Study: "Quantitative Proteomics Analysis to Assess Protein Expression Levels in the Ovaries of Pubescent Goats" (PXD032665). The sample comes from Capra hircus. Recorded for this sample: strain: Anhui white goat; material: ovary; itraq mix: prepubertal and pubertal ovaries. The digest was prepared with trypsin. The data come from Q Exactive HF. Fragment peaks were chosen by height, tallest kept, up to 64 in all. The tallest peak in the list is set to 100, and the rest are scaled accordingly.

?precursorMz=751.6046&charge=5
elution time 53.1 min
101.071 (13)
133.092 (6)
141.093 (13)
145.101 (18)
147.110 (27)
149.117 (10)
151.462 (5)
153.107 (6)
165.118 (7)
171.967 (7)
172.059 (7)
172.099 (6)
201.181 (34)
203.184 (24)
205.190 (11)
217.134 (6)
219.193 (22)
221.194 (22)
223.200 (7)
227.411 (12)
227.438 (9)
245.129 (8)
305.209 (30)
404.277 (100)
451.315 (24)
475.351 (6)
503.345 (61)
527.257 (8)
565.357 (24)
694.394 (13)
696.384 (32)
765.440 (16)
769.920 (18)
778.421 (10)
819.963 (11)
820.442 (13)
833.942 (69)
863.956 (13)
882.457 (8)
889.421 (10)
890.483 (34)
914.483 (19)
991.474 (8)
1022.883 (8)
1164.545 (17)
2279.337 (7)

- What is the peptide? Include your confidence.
  1. (+304.21)-VVPFFERPDFQLFTGNK(+304.21)DQDAENK(+304.21)	99%

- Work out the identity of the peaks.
  y1 (451.315); y2 (565.357); y3 (694.394); y4 (765.440); y8^2 (778.421); y10^2 (863.956); y11^2 (914.483); b1 (404.277); b2 (503.345); b9^2 (696.384); b10^2 (769.920); b11^2 (833.942); b12^2 (890.483); a2 (475.351); Imm-Q (101.071); tag ion (305.209)

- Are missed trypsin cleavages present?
  1 (after K17).

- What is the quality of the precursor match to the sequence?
  A theoretical m/z of 751.6059 puts the error at -1.7 ppm.

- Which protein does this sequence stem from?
  ERO1-like protein alpha (A0A8C2PEH9), residues 454 to 477 (shared; other genes: 2).